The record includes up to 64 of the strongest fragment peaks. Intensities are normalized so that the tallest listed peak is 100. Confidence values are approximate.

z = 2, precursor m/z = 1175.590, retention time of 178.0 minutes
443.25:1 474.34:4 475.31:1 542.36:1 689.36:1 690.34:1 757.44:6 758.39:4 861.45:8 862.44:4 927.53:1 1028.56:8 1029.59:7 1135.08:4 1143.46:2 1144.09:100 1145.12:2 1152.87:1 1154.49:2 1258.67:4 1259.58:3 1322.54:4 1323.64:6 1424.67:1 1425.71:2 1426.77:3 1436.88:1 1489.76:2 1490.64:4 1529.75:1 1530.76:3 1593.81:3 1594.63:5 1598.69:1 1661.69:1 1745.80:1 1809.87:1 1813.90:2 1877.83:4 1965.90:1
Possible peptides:
  (+229.16)-GVGVFGDM(+15.99)AQDTGIPADIWR (0.90)
Modified residues: a TMT 6/10/11-plex tag on the N-terminus and oxidation on M8
Formula: C101[13C]4H161N26[15N]O32S
Theoretical neutral mass: 2349.1626 Da
Intensity explained: 22%
Backbone bonds with an ion: 8 of 19
Protein: Methionine--tRNA ligase, cytoplasmic (MARS1, P56192)
Species: Homo sapiens
Precursor neutral mass: 2349.165 Da
What each peak is: 443.25 (b3), 474.34 (y3), 475.31 (y3 M+1), 542.36 (b4), 757.44 (y6), 758.39 (y6 M+1), 861.45 (b7), 862.44 (b7 M+1), 927.53 (y8), 1028.56 (y9), 1143.46 (y10), 1322.54 (b11), 1593.81 (b14)

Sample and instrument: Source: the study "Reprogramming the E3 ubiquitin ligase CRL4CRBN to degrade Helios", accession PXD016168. The biological material was derived from Homo sapiens. Proteolysis was carried out with trypsin. Spectra were recorded on Orbitrap Fusion Lumos using CID fragmentation. The fragment scans are low resolution (about ±0.5 m/z).